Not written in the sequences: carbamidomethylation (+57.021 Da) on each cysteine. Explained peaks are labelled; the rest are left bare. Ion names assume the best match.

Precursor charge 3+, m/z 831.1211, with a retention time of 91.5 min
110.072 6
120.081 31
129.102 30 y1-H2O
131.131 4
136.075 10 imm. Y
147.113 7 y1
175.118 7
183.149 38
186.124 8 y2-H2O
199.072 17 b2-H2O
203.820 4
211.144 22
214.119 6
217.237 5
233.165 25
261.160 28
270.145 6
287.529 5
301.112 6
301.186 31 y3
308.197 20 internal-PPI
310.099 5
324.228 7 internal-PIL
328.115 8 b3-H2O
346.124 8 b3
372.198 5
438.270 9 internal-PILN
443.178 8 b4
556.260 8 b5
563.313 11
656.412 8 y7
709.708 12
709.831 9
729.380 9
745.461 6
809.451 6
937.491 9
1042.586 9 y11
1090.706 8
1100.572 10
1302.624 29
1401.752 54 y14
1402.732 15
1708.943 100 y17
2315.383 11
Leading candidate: (ac)-SSEPILNPPIPYVGSIEGGLKPGK
Confidence: strong, 90%
Alternatives: none
Modifications: acetylation on the N-terminus
Precursor mass error: +1.8 ppm
Share of listed intensity explained: 51%
Source protein: Galectin (408848, A0A7M7R6Q6)
Location: 2-25
Protein's organism: Apis mellifera
Measured neutral mass: 2490.341 Da

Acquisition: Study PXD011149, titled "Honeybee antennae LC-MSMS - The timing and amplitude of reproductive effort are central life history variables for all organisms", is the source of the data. Organism: Apis mellifera. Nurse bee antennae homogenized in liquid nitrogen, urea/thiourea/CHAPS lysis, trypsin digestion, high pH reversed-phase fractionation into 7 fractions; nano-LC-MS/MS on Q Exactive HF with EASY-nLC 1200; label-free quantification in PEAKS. The digesting enzyme was trypsin.